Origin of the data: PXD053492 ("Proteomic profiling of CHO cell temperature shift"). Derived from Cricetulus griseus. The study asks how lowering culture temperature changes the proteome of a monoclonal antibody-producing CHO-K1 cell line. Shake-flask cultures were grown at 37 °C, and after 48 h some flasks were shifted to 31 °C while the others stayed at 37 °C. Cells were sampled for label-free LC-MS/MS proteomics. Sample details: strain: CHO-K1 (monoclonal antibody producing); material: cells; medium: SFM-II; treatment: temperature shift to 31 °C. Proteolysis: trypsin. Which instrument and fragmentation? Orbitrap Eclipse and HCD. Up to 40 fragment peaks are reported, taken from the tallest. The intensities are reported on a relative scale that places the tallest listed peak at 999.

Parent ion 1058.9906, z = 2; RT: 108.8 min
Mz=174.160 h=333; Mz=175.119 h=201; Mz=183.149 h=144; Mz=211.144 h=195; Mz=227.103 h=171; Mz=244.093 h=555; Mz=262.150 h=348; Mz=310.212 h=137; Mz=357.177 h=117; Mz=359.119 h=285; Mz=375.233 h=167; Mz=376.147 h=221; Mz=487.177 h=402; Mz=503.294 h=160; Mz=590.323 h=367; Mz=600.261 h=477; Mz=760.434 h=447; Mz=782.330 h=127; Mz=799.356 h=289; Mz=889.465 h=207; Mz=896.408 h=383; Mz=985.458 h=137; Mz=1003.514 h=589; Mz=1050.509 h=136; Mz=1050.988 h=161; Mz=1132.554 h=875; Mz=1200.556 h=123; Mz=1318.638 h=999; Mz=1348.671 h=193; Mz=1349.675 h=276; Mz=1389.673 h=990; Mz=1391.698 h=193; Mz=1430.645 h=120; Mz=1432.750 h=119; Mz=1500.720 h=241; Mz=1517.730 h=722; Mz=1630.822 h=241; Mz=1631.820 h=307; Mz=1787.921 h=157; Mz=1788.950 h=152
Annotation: 175.119 is y(1) +R, 262.150 is y(2) +S, 375.233 is y(3) +I, 503.294 is y(4) +Q, 590.323 is y(5) +S, 760.434 is y(7) +GL, 889.465 is y(8) +E, 1003.514 is y(9) +N, 1132.554 is y(10) +E, 1318.638 is y(11) +W, 1389.673 is y(12) +A, 1517.730 is y(13) +Q, 1630.822 is y(14) +L, 244.093 is b(2) +DQ, 359.119 is b(3) +D, 487.177 is b(4) +Q, 600.261 is b(5) +L, 799.356 is b(7) +QA, 1500.720 is y(13)-NH3, 782.330 is b(7)-NH3, 357.177 is int(DQL), 1631.820 is y(14) M+1
Best match: DQDQLQAWENEGLSQISR
Confidence in the match: near certain, 99%
PTMs: none; Formula: C88H137N27O34; Error: -7.3 ppm; Intensity explained: 73%; Backbone bonds with an ion: 15 of 17; Source protein: UDP-N-acetylhexosamine pyrophosphorylase (Uap1, A0A9J7G2E2); Protein positions: 128-145; Taxon: Cricetulus griseus